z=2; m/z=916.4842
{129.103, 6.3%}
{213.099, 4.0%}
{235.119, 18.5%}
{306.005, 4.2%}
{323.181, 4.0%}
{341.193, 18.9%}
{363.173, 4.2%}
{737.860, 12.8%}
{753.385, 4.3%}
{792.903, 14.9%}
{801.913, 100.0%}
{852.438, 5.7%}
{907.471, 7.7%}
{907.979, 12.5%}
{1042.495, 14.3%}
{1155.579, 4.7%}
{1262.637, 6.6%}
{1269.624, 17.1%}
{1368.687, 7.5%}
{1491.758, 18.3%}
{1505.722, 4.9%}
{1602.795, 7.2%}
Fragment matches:
341.193 y3 +HGK
1042.495 y10
1155.579 y11 +I
1269.624 y12 +N
1368.687 y13 +V
753.385 y14++ +H
1602.795 y15 +P
801.913 y15++
1491.758 b14
129.103 y1-H2O
323.181 y3-H2O
792.903 y15-H2O++
737.860 b14-NH3++
907.471 p-H2O++
235.119 int PH
907.979 p-H2O++ iso1
Peptide candidates:
- TKPHVNIGTIGHVDHGK, carrying a sodium ion in place of a proton (+21.982 Da) at an undetermined site	0.40
Observed mass: 1830.954 Da

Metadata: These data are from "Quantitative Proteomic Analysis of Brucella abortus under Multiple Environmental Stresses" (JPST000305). Organism: Brucella abortus. Brucella abortus was exposed for 3 h to seven single stresses (serum, nutrient starvation, acid/heat/salt/osmotic, peroxide/nitric oxide, oxygen deficiency, iron limitation, polymyxin B) and a combined multi-stress, then compared with a control grown in tryptic soy broth. Label-free proteomics quantified the proteome changes, with two biological and two technical replicates per condition. Digestion of the proteins employed trypsin. Instrument used: Q Exactive.